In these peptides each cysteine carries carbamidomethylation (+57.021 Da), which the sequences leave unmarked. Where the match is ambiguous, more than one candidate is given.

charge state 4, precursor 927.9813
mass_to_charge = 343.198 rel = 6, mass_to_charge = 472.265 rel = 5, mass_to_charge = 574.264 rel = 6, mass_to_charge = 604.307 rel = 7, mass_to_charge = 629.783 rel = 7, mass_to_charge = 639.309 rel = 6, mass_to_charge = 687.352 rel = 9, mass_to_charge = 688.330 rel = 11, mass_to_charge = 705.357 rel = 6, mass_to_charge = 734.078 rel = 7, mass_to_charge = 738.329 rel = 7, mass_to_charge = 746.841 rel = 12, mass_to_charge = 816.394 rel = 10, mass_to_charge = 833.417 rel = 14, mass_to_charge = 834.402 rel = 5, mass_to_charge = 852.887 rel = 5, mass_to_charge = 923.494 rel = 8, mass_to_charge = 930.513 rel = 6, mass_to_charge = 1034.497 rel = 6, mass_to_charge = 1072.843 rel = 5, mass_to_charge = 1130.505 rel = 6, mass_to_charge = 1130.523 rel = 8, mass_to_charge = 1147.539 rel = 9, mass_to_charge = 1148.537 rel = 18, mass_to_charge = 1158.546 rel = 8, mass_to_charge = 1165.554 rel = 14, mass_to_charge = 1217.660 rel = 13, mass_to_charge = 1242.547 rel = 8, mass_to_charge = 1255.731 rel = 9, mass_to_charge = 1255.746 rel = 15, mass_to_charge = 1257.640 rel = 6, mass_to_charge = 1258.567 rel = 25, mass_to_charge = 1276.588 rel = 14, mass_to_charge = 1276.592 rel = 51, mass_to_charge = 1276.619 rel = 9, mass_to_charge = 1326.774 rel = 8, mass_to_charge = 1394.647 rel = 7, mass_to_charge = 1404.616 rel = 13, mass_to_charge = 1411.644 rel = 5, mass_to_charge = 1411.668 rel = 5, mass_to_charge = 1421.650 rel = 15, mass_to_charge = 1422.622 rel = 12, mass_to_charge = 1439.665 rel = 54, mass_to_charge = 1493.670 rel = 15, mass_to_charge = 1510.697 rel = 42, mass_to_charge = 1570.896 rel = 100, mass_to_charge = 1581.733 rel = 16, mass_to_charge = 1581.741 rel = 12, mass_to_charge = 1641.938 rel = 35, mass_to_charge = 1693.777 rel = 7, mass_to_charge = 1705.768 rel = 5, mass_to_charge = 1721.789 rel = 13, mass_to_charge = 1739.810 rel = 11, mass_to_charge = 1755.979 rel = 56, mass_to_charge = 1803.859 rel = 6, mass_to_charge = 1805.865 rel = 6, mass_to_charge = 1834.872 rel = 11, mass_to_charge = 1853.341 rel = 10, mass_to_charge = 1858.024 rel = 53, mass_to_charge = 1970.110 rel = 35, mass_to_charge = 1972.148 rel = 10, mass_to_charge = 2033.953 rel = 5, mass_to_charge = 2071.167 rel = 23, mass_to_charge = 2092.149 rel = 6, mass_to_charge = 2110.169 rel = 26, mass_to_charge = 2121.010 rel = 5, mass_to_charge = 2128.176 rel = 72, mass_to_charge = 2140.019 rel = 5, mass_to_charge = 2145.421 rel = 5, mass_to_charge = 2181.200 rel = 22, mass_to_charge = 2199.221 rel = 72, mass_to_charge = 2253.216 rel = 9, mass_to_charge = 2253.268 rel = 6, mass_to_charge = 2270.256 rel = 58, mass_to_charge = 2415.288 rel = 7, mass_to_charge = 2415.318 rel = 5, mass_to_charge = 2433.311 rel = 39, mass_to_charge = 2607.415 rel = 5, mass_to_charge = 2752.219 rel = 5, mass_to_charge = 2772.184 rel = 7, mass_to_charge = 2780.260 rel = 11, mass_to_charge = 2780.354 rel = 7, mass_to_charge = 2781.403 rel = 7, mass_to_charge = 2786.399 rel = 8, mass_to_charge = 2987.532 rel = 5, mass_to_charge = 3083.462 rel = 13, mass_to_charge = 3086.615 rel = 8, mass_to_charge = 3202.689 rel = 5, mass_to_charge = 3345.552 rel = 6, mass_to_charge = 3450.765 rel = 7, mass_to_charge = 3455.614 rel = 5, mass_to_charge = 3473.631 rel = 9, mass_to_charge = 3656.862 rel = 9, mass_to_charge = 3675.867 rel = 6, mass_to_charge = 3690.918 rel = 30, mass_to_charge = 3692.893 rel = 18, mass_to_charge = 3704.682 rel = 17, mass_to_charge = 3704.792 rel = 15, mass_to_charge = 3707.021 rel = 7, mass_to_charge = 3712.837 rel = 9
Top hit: QLTFNTQSNNQYAAGTLTNAPFAPIALTDKDKVR
Chance of being right: 0.99
Other contenders: none in contention
Modified residues: none
Formula: C163H258N46O53
Explained intensity: 61%
Measured neutral mass: 3707.896 Da
Order taken from the database: Q1-T3, F4-N5, S8-N9, L17-T18, P21-F22, P24-R34
Identified fragments:
343.198 b3
604.307 b5
687.352 b6-H2O
688.330 b6-NH3
705.357 b6
816.394 b7-NH3
833.417 b7
1034.497 b9
1130.523 b10-H2O
1148.537 b10
1255.731 y11
1276.592 b11
1326.774 y12
1411.668 a12
1421.650 b12-H2O
1422.622 b12-NH3
1439.665 b12
1493.670 b13-NH3
1510.697 b13
1570.896 y14
1581.733 b14
1641.938 y15
1721.789 b16-H2O
1739.810 b16
1755.979 y16
1834.872 b17-H2O
1970.110 y18
2071.167 y19
2110.169 y20-H2O
2121.010 b20-H2O
2128.176 y20
2181.200 y21-H2O
2199.221 y21
2253.216 y22-NH3
2270.256 y22
2415.318 y23-H2O
2433.311 y23
2987.532 y28-NH3
3450.765 y32-NH3

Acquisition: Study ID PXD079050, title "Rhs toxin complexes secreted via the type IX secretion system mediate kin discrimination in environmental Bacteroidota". The material is from Chryseobacterium nematophagum. Sample conditions: material: culture supernatant (secreted proteins); time: overnight culture; extract: TCA precipitation. Digested with trypsin. Instrument used: timsTOF HT.